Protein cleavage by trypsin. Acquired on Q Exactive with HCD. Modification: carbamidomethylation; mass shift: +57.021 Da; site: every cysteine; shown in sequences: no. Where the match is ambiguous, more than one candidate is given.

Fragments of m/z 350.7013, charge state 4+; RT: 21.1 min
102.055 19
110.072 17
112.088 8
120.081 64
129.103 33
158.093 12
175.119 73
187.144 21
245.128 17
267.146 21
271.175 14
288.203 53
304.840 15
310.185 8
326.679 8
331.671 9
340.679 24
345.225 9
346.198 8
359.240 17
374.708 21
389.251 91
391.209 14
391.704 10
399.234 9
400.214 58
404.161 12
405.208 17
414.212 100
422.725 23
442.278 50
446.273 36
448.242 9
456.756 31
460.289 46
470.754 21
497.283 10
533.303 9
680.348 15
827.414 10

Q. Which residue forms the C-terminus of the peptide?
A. R (arginine).

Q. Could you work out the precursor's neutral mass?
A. (m/z − 1.00728) × 4 = 1398.776 Da.

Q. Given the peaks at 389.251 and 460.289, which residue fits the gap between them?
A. Difference 71.038, in line with alanine (A) (residue mass 71.037).

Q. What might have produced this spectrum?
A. RKHEEFIATIR
Confidence in the match: 0.99
Alternative assignments: none in contention

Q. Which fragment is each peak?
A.
102.055 → imm. E
110.072 → imm. H
112.088 → imm. R-NH3
120.081 → imm. F
158.093 → y1-NH3
175.119 → y1
271.175 → y2-NH3
288.203 → y2
331.671 → b5-H2O^2+
340.679 → b5^2+
346.198 → p-H2O^4+
389.251 → y3
405.208 → b6-H2O^2+
414.212 → b6^2+
442.278 → y4-H2O
460.289 → y4
470.754 → b7^2+
680.348 → b5
827.414 → b6

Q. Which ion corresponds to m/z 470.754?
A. It is b7^2+ at m/z 470.754: the first 7 residues (RKHEEFI), charge 2+.

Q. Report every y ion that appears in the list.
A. y1, y2, y3 and y4.